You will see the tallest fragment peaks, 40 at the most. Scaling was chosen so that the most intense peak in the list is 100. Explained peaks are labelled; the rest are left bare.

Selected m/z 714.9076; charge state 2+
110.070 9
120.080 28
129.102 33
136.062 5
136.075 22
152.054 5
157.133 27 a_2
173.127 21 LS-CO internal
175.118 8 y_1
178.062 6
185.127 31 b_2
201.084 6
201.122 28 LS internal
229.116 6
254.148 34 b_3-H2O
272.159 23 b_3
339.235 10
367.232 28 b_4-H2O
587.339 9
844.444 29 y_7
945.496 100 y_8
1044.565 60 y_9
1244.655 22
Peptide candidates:
#1 ALSIVTQEEIVAR	0.99
Molecular formula: C62H109N17O21
Calculated mass: 1427.7984 Da
Matched intensity: 71%
Bonds covered: 6 of 12
Protein match: Iron(III) compound receptor (VC_0200, Q9KVE6)

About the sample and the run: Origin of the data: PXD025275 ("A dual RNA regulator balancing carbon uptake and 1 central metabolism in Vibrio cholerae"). The origin of the sample is Vibrio cholerae O1 biovar El Tor str. N16961. Sample details: material: cell lysate immunoprecipitate; genotype: wild type with SPA-tagged vcdP over-expression plasmid; treatment: anti-FLAG pull-down; medium: LB; time: mid-log phase. The protein sample was treated with trypsin for digestion. The spectra come from Q Exactive Plus, and fragmentation was by HCD.